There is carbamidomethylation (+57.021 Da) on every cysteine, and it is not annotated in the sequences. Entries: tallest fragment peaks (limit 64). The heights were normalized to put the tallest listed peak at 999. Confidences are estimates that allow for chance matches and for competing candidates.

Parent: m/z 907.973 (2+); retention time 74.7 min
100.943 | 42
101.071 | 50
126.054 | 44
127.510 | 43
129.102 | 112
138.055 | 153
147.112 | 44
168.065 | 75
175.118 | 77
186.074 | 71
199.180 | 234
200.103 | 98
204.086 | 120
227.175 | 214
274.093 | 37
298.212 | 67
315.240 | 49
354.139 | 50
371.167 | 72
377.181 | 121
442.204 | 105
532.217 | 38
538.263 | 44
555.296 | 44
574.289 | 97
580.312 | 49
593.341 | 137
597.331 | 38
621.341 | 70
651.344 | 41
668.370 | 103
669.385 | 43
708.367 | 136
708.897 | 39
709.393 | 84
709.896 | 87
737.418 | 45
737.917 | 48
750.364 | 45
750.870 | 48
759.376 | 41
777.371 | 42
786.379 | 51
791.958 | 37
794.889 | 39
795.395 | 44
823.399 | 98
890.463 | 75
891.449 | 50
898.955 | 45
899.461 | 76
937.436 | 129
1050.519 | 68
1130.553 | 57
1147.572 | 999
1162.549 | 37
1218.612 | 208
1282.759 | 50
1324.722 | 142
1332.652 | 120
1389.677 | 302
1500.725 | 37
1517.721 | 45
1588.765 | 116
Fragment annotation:
175.118	y(1)
593.341	y(5)
708.367	y(6)
823.399	y(7)
937.436	y(8)
1050.519	y(9)
1147.572	y(10)
574.289	y(10)^2+
1218.612	y(11)
1332.652	y(12)
1389.677	y(13)
1517.721	y(14)
759.376	y(14)^2+
1588.765	y(15)
794.889	y(15)^2+
227.175	b(2)
298.212	b(3)
597.331	b(6)
668.370	b(7)
1130.553	y(10)-17
750.364	y(14)-18^2+
786.379	y(15)-17^2+
580.312	b(6)-17
651.344	b(7)-17
199.180	a(2)
898.955	precursor-18^2+
899.461	precursor-17^2+
200.103	int(AQ)
371.167	int(AQGN)
101.071	Q immonium
750.870	y(14)-18^2+ iso1
795.395	y(15)^2+ iso1
Possible identities:
1) IIAQGNAPLNDDGTFIR, probability 0.99
Modifications: none
Calculated monoisotopic mass: 1813.9323 Da
Share of listed intensity explained: 65%
Protein match: DNA-directed RNA polymerase subunit beta (rpoB, A0A4Q5HJ40)
Protein's organism: Bacteroides intestinalis
Observed mass: 1813.931 Da

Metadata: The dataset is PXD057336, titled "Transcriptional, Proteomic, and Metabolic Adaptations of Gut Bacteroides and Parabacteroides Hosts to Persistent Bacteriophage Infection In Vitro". Pellets and lyophilized supernatants were lysed in SDS/TEAB, reduced with DTT, alkylated with IAA and trypsin-digested on S-Trap columns. 1D nanoLC-MS/MS ran on a 75 cm C18 column with a 140 min gradient on an Orbitrap Exploris 480, top-15 DDA. Cleavage enzyme: trypsin. Instrument and fragmentation method: Orbitrap Exploris 480, HCD.